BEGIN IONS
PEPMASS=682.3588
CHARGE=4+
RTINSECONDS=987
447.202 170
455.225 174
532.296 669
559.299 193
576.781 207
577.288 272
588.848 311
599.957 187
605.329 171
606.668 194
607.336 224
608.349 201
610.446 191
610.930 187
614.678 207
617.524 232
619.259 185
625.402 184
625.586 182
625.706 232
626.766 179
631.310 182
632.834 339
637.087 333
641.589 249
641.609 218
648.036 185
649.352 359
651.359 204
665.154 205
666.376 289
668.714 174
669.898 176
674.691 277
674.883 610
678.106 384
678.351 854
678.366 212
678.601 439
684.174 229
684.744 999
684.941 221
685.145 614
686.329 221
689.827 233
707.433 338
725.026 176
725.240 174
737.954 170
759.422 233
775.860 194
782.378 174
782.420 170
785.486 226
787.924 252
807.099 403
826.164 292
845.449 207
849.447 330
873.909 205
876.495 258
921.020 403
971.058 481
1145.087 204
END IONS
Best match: (+42.01)-STGLRYKSKLATPEDKQDIDKQY
Est. probability: 85%
Chemical formula: C119H192N32O41; Monoisotopic mass: 2725.3923 Da; Precursor mass error: +5.1 ppm; Share of listed intensity explained: 33%; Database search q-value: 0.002; Precursor neutral mass: 2725.406 Da
Labelled peaks:
455.225,y7^2+
532.296,b9^2+
576.781,y9^2+
577.288,y9^2+ isotope
588.848,b10^2+
606.668,b16^3+
649.352,b17^3+
666.376,b12-NH3^2+
674.883,b12^2+
678.106,precursor-NH3^4+
678.351,precursor-NH3^4+ isotope
678.601,precursor-NH3^4+ 2nd isotope
689.827,y11^2+
775.860,y13^2+
787.924,b14^2+
845.449,b15^2+
1145.087,b20^2+

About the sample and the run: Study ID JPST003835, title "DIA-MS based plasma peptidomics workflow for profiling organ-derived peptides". Organism of origin: Mus musculus. The sample: material: hippocampus; extract: endogenous peptide extract. The peptides were not produced by a protease digestion step. The instrument was timsTOF HT.